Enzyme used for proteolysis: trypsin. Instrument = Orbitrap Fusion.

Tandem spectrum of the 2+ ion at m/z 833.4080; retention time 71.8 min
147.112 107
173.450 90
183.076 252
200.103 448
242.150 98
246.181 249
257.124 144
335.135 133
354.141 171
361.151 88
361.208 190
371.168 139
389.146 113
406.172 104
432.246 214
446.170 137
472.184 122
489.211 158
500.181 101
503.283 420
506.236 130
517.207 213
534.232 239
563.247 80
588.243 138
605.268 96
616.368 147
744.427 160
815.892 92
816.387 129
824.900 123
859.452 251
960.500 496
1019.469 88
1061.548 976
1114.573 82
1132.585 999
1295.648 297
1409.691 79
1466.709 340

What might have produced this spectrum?
AQGNYATTDQIAADVK
Estimated probability: 0.99

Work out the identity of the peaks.
147.112 y1
183.076 b2-NH3
200.103 b2
242.150 internal QI
246.181 y2
257.124 b3
335.135 internal GNY
354.141 b4-NH3
361.208 y3
371.168 b4
406.172 internal GNYA
432.246 y4
503.283 y5
506.236 a5
517.207 b5-NH3
534.232 b5
588.243 b6-NH3
605.268 b6
616.368 y6
744.427 y7
824.900 prec-NH3++
859.452 y8
960.500 y9
1061.548 y10
1114.573 y11-H2O
1132.585 y11
1295.648 y12
1409.691 y13
1466.709 y14